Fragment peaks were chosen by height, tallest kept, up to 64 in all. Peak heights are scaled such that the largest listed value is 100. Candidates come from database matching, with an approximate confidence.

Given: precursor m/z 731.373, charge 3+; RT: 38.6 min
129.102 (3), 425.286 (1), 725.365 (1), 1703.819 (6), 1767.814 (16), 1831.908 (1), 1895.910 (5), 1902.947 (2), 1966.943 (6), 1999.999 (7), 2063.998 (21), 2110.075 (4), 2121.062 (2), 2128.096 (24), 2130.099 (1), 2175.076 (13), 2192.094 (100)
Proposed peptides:
* KPAKPMSQMRMATPM[Oxidation]LMRA, 0.20
* KPAKPMSQMRM[Oxidation]ATPMLMRA, 0.10
* KPAKPMSQMRMATPMLM[Oxidation]RA, 0.10
* KPAKPMSQM[Oxidation]RMATPMLMRA, 0.10
Marked peaks, assuming the first:
- 1767.814: y15
- 1895.910: y16
- 1966.943: y17
- 2063.998: y18
- 425.286: b4
- 1703.819: y15-CH4SO
- 1831.908: y16-CH4SO
- 1902.947: y17-CH4SO
- 1999.999: y18-CH4SO
- 725.365: precursor-H2O+++
- 2192.094: precursor

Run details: The sample originates from Bos taurus. Enzyme field: none; sample not digested.